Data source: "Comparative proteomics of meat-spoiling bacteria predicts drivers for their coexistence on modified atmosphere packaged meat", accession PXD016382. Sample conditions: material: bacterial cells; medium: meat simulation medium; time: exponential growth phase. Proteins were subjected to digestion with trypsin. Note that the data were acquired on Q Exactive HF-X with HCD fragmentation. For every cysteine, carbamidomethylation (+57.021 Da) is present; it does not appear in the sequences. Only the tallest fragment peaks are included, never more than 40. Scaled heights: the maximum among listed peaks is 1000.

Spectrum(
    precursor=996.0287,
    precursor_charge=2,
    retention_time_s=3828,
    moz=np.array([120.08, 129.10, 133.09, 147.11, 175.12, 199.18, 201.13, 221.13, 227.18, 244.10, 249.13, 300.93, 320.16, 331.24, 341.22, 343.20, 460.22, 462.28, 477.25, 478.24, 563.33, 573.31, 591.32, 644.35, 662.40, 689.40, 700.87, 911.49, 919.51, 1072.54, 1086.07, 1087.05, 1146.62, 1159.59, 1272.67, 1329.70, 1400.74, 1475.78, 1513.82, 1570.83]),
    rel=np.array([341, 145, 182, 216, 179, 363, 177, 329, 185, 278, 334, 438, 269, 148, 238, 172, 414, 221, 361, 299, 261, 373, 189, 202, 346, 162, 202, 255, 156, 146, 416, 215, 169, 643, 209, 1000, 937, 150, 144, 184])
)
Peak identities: y1 +K 147.11, y3 +AI 331.24, y4 +M 462.28, y6 +SL 662.40, y11 1159.59, y12 +I 1272.67, y13 +G 1329.70, y14 +A 1400.74, y14²⁺ 700.87, y15 +I 1513.82, y16 +G 1570.83, b2 +TF 249.13, b3 +A 320.16, b5 +TG 478.24, b6 +I 591.32, y1-H2O 129.10, b5-H2O 460.22, b6-H2O 573.31, b7-H2O 644.35, a2 221.13, a6 563.33, IS internal 201.13, ATGI internal 343.20, F immonium 120.08
Top hit: TFATGIAGISH(ox)AADSLMAIK (prob. 90%); else TFATGIAGISHAADSLM(ox)AIK (prob. 5%)
Same sequence; the site is what is uncertain.
Formula: C87H143N23O28S; Mass error: +11.8 ppm; Matched intensity: 67%; Precursor neutral mass: 1990.043 Da